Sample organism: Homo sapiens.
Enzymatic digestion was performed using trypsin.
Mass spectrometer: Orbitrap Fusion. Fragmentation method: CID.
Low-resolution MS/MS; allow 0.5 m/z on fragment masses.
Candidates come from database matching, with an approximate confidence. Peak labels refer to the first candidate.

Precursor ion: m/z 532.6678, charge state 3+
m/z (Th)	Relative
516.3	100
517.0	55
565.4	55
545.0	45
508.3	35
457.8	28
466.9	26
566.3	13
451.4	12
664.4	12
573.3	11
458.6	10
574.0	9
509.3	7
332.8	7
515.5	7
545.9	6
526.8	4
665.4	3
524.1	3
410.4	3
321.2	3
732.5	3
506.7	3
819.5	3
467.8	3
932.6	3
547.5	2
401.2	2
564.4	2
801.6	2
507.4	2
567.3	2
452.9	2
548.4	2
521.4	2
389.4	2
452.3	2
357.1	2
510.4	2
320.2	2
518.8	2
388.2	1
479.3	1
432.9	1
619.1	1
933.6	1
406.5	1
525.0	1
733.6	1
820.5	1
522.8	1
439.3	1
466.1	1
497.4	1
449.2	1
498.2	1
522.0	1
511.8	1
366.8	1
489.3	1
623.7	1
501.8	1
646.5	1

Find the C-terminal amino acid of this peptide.
Lysine [K].

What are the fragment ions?
332.8 -> y4++, 401.2 -> b6-H2O++, 410.4 -> b6++, 451.4 -> y1, 452.3 -> y1 13C, 457.8 -> b7-H2O++, 466.9 -> b7++, 508.3 -> y2, 509.3 -> y2 13C, 516.3 -> b8++, 545.0 -> b9++, 564.4 -> b10-H2O++, 565.4 -> y3, 566.3 -> y3 13C, 573.3 -> b10++, 664.4 -> y4, 665.4 -> y4 13C, 732.5 -> b5, 733.6 -> b5 13C, 801.6 -> b6-H2O, 819.5 -> b6, 820.5 -> b6 13C, 932.6 -> b7, 933.6 -> b7 13C

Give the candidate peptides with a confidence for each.
[TMTpro]-SGLGLSIVGGK[TMTpro]
Reliability: 99%
Lower-ranked matches: nothing close

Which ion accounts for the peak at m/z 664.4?
The peak at m/z 664.4 is assigned to y4, which represents the last 4 residues (VGGK), charge 1+.

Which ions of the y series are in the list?
y1, y2, y3 and y4.

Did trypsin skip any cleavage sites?
None.